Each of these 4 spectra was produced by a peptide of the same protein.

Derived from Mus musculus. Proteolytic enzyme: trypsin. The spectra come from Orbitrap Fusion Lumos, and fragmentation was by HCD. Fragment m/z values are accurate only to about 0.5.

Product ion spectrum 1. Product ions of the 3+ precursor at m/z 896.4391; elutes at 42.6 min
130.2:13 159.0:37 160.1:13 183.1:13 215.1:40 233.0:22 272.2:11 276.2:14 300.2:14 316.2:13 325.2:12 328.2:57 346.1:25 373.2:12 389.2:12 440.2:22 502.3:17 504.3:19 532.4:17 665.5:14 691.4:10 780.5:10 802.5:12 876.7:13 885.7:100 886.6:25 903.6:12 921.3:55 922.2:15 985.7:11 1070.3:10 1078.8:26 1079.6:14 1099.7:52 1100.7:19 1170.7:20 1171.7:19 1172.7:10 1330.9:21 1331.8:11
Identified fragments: 130.2 [y1-NH3] | 159.0 [immonium W] | 215.1 [b2-H2O] | 233.0 [b2] | 276.2 [y2] | 328.2 [b3-H2O] | 346.1 [b3] | 389.2 [y3] | 502.3 [y4] | 504.3 [a4] | 532.4 [b4] | 665.5 [y5] | 780.5 [y14^2] | 802.5 [y6] | 876.7 [y16-H2O^2] | 885.7 [y16^2] | 903.6 [y7] | 921.3 [y17^2] | 985.7 [y18^2] | 1078.8 [y19^2] | 1099.7 [y9] | 1100.7 [y9 M+1] | 1170.7 [y10] | 1330.9 [y12] | 1331.8 [y12 M+1]
Putative peptide: MTLWWEAPLNDGCAPVTHYIIEK - 0.99

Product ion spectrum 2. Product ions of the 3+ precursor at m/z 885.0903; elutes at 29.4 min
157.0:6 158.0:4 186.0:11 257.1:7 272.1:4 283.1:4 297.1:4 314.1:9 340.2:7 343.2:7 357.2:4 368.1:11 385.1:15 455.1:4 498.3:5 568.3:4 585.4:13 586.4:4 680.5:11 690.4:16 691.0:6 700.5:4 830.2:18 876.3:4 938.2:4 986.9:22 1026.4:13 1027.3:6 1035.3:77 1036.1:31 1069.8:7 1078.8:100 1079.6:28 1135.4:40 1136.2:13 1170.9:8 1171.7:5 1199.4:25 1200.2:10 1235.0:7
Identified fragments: 186.0 [b2] | 257.1 [b3] | 272.1 [y2] | 297.1 [b4-NH3] | 314.1 [b4] | 343.2 [y3] | 357.2 [a5] | 368.1 [b5-NH3] | 385.1 [b5] | 455.1 [y4-NH3] | 498.3 [b6] | 585.4 [y5] | 586.4 [y5 M+1] | 680.5 [y12^2] | 690.4 [y19^3] | 700.5 [y6] | 830.2 [y15^2] | 938.2 [y17^2] | 986.9 [y18^2] | 1035.3 [y19^2 or b21^2] | 1078.8 [y20^2] | 1135.4 [y21^2] | 1170.9 [y22^2] | 1199.4 [y23^2]
Putative peptide: NAAGAISPPSEPSDAITCRDDLEAPR - 0.99

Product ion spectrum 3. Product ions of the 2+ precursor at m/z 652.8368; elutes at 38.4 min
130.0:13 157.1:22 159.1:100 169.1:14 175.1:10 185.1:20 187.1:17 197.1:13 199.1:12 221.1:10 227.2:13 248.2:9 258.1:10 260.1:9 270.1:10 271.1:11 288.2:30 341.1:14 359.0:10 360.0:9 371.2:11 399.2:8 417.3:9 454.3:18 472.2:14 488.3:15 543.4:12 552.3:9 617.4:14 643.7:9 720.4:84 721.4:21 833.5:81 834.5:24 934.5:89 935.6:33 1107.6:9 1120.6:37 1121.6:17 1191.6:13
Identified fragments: 157.1 [a2 or y1-H2O] | 159.1 [immonium W] | 175.1 [y1] | 185.1 [b2] | 271.1 [y2-NH3] | 288.2 [y2] | 371.2 [b3] | 399.2 [y3-H2O] | 417.3 [y3] | 454.3 [b4-H2O] | 472.2 [b4] | 488.3 [y4] | 617.4 [y5] | 643.7 [precursor-H2O^2] | 720.4 [y6] | 721.4 [y6 M+1] | 833.5 [y7] | 834.5 [y7 M+1] | 934.5 [y8] | 935.6 [y8 M+1] | 1120.6 [y9] | 1121.6 [y9 M+1] | 1191.6 [y10]
Putative peptide: LAWTICEAELR - 0.99

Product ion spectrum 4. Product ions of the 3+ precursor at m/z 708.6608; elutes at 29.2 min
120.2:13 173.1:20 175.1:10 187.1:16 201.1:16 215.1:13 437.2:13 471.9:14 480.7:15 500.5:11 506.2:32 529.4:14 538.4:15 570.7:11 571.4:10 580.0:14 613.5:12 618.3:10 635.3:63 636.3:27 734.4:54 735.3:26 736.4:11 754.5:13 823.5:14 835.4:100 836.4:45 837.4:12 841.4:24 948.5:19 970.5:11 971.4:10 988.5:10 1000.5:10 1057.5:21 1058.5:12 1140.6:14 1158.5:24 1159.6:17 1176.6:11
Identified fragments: 120.2 [immonium F] | 175.1 [y1] | 187.1 [b2] | 437.2 [b4] | 506.2 [y4] | 529.4 [b10-H2O^2] | 538.4 [b5 or b10^2] | 580.0 [b11-H2O^2] | 618.3 [y5-NH3] | 635.3 [y5] | 636.3 [y5 M+1] | 734.4 [y6] | 735.3 [y6 M+1] | 754.5 [b7] | 835.4 [y7] | 836.4 [y7 M+1] | 841.4 [b8] | 948.5 [y8] | 970.5 [b9-H2O] | 988.5 [b9] | 1057.5 [b10-H2O] | 1058.5 [b10-H2O M+1] | 1158.5 [b11-H2O] | 1159.6 [b11-H2O M+1] | 1176.6 [b11]
Putative peptide: ADIHTTDSFSTLTVENCNR - 0.99

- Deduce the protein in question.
  Titin (Ttn, A2ASS6).